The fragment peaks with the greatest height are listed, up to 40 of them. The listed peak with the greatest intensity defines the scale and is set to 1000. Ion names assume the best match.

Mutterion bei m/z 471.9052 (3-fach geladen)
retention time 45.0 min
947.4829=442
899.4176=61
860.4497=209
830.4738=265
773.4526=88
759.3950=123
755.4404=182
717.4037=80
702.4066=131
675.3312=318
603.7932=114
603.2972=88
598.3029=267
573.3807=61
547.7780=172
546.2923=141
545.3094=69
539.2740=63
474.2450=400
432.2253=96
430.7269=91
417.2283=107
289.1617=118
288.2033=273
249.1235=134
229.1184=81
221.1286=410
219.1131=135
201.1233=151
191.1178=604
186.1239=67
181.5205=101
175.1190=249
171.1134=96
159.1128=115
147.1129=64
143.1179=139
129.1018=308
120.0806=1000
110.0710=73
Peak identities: [(175.1190, "y1 +R"), (288.2033, "y2 +L"), (546.2923, "y4 +EE"), (675.3312, "y5 +E"), (860.4497, "y7 +GK"), (430.7269, "y7^2+"), (947.4829, "y8 +S"), (474.2450, "y8^2+"), (547.7780, "y9^2+ +F"), (598.3029, "y10^2+ +T"), (219.1131, "b2 +AF"), (191.1178, "a2"), (186.1239, "int. GK"), (221.1286, "int. FT-28"), (249.1235, "int. FT"), (120.0806, "imm. F")]
Top hit: AFTFSGKEEELR
Confidence: secure
Mods: none; Calculated mass: 1412.6936 Da; Precursor error: +0.1 ppm; Matched intensity: 64%; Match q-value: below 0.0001; Protein match: AP2 domain transcription factor AP2X-7 (AP2X7, S8GDK2); Protein positions: 1779-1790; Organism: Toxoplasma gondii

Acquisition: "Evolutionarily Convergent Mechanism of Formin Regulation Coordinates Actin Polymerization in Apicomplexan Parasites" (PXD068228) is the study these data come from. Derived from Toxoplasma gondii ME49. Sample conditions: strain: ME49; extract: in-gel tryptic digest. enzyme=trypsin. Which instrument? Orbitrap Eclipse.